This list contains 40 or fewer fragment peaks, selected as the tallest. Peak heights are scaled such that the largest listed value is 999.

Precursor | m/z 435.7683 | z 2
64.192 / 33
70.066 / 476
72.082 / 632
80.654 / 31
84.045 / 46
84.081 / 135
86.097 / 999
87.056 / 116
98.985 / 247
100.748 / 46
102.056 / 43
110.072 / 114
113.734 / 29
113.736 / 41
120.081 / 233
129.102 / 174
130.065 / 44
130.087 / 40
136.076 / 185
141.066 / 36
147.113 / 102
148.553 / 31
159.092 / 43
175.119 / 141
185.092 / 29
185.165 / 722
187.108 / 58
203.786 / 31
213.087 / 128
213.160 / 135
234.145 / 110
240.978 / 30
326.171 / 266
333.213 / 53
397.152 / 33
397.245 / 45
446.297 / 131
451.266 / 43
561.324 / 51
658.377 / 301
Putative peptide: VLPDLSVK
Est. probability: 0.60
Also possible: VLPDLVSK (0.30)
Measured neutral mass: 869.522 Da
Assigned peaks (best match):
- y(1), 147.113
- y(3), 333.213
- y(4), 446.297
- y(5), 561.324
- y(6), 658.377
- b(2), 213.160
- y(1)-H2O, 129.102
- y(1)-NH3, 130.087
- a(2), 185.165
- internal-PD-CO, 185.092
- internal-SV, 187.108
- internal-PD, 213.087
- internal-LPD, 326.171
- immonium P, 70.066
- immonium V, 72.082
- immonium K-NH3, 84.081
- immonium L/I, 86.097

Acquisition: The digest was prepared with trypsin. Data acquired on Q Exactive.